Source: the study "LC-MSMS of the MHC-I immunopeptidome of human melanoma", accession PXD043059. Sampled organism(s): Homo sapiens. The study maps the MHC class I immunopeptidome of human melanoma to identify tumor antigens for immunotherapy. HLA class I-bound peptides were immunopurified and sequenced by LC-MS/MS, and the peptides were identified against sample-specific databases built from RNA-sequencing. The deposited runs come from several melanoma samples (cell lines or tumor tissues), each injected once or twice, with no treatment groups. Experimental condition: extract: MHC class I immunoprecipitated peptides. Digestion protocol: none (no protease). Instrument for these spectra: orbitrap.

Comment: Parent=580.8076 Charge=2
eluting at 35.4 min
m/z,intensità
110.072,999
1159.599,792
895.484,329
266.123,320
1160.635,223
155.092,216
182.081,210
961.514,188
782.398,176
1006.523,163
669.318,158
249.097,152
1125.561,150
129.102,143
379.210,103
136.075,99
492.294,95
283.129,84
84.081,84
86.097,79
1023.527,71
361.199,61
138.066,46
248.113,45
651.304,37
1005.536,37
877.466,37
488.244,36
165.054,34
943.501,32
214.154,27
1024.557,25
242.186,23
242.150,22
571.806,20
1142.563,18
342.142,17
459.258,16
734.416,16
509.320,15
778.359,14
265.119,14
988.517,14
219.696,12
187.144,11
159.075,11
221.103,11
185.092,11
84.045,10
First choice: HQILKGGSGTY [99%]
Mods: none
Organism: Homo sapiens
Precursor neutral mass: 1159.601 Da
Residues the ladder does not order: K5-G7, S8-G9
Peak annotations: 84.045 is imm Q-NH3; 84.081 is imm K-NH3; 86.097 is imm L/I; 110.072 is imm H; 136.075 is imm Y; 159.075 is int(GT); 182.081 is y(1); 214.154 is int(QI-CO); 242.150 is int(QI); 242.186 is int(LK); 248.113 is b(2)-H2O; 249.097 is b(2)-NH3; 265.119 is y(2)-H2O; 266.123 is b(2); 283.129 is y(2); 361.199 is b(3)-H2O; 379.210 is b(3); 492.294 is b(4); 571.806 is p-H2O++; 651.304 is y(7)-H2O; 669.318 is y(7); 734.416 is b(7); 782.398 is y(8); 877.466 is y(9)-H2O; 895.484 is y(9); 961.514 is b(10)-H2O; 1005.536 is y(10)-H2O; 1006.523 is y(10)-NH3; 1023.527 is y(10)